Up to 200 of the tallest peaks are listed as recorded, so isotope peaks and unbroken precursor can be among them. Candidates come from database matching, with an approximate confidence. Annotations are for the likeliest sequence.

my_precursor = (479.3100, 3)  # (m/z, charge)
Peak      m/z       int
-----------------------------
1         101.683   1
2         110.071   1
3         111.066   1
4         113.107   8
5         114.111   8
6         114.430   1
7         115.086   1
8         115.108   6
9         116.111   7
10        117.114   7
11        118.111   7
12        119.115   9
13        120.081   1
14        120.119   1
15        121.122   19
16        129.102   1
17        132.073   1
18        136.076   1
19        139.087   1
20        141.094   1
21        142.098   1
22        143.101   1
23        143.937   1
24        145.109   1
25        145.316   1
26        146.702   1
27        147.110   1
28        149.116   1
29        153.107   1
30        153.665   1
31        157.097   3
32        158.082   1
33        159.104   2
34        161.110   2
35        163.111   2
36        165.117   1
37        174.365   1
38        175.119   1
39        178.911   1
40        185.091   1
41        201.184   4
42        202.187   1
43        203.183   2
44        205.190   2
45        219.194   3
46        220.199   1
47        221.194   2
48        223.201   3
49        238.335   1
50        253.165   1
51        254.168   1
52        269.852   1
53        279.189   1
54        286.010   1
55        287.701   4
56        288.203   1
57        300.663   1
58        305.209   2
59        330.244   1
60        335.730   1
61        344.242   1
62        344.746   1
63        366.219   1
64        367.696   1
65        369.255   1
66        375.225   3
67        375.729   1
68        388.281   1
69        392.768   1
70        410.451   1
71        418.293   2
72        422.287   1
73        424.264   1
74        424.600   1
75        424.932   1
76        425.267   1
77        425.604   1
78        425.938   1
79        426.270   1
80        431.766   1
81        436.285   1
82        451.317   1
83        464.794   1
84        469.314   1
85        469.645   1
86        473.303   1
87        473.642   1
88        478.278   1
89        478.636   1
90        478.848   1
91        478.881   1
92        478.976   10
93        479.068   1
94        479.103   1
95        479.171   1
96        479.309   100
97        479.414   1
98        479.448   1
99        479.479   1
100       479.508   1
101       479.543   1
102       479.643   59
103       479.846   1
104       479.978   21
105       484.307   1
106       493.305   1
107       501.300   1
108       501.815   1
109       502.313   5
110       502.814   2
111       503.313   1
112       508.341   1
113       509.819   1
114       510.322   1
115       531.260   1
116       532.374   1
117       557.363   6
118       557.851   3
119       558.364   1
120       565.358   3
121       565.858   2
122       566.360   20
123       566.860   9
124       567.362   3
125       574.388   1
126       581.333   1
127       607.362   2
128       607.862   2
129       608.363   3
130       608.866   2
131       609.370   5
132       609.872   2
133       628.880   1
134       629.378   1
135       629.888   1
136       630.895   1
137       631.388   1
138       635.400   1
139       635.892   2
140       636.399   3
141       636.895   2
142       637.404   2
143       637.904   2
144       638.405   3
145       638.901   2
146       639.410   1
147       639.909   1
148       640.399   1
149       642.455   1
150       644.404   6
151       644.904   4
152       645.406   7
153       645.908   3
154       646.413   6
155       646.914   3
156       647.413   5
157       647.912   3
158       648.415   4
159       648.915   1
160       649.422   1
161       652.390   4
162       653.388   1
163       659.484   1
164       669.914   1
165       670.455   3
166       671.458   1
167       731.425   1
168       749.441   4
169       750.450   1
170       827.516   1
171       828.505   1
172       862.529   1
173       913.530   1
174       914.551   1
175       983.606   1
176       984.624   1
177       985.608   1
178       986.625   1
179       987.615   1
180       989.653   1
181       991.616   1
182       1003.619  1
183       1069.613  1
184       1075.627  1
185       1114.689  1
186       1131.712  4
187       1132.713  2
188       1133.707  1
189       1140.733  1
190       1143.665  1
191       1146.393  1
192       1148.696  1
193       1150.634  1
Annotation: tag reporter (113.11); tag reporter (114.11); tag reporter (115.11); tag reporter (116.11); tag reporter (117.11); tag reporter (118.11); tag reporter (119.12); tag reporter (120.12); tag reporter (121.12); b2-NH3++ (279.19); b2++ (287.70); b2++ iso1 (288.20); cleaved tag (305.21); b3-NH3++ (335.73); b3++ (344.24); b3++ iso1 (344.75); y5-H2O++ (366.22); y5++ (375.23); y5++ iso1 (375.73); b4++ (392.77); b1 (418.29); y6++ (431.77); b5++ (436.29); y1 (451.32); b6++ (464.79); prec-H2O+++ (473.30); prec-H2O+++ iso1 (473.64); prec+++ (479.31); b7-H2O++ (484.31); b7++ (493.31); y7-NH3++ (501.30); y2 (508.34); y7++ (509.82); b2-NH3 (557.36); b2-NH3 iso1 (558.36); y3 (565.36); b2 (574.39); y4 (652.39); y4 iso1 (653.39); a3 (659.48); b3-NH3 (670.46); b3-NH3 iso1 (671.46); y5-H2O (731.43); y5 (749.44); y5 iso1 (750.45); y6 (862.53); b7 (985.61)
First choice: [iTRAQ8plex]-LRLPSGGK[iTRAQ8plex] [99%]
Modifications: an iTRAQ 8-plex tag on the N-terminus and an iTRAQ 8-plex tag on K8 | Chemical formula: C50[13C]14H114N18[15N]2O16 | Precursor error: -3.5 ppm | Share of listed intensity explained: 44% | Backbone bonds with an ion: 7 of 7 | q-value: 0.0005 | Taxon: Phaeodactylum tricornutum | Neutral mass: 1434.908 Da | Order taken from the database: none

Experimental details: The sample under study is from Phaeodactylum tricornutum. The sample: material: cells. Digestion protease: trypsin. For these measurements the instrument was LTQ Orbitrap Velos.